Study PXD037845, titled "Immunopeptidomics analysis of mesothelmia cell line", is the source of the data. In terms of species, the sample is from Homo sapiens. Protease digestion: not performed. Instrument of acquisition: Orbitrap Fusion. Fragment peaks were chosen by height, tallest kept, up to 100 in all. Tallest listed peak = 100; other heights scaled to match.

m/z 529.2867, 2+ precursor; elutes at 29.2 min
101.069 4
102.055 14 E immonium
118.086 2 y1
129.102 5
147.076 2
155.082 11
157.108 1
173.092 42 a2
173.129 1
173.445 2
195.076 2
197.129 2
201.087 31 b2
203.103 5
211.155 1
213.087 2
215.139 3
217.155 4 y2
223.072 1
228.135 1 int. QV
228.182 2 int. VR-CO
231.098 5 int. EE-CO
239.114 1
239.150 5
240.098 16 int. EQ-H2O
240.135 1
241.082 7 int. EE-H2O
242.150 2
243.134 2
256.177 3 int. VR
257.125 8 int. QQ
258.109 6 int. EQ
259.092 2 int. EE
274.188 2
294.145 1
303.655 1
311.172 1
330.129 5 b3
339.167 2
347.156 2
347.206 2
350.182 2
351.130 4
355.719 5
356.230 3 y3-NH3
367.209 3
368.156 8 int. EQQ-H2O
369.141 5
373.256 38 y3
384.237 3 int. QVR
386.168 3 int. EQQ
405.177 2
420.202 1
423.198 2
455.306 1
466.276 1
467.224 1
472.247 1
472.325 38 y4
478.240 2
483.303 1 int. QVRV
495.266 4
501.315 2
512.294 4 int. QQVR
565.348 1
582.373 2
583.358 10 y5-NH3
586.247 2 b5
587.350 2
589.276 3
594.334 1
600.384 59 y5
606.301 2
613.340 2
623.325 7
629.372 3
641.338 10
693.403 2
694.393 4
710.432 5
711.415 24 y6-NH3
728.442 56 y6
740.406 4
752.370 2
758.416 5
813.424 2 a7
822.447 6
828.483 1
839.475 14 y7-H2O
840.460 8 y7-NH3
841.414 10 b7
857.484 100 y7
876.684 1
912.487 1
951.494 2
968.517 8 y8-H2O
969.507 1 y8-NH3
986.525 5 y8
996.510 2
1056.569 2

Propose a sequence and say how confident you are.
AEEQQVRVV - almost certain

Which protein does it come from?
Polycystin-1 (PKD1, P98161), residues 140 to 148.

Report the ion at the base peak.
m/z: 857.484 | Ion: y7 | Description: the last 7 residues (EQQVRVV), charge 1+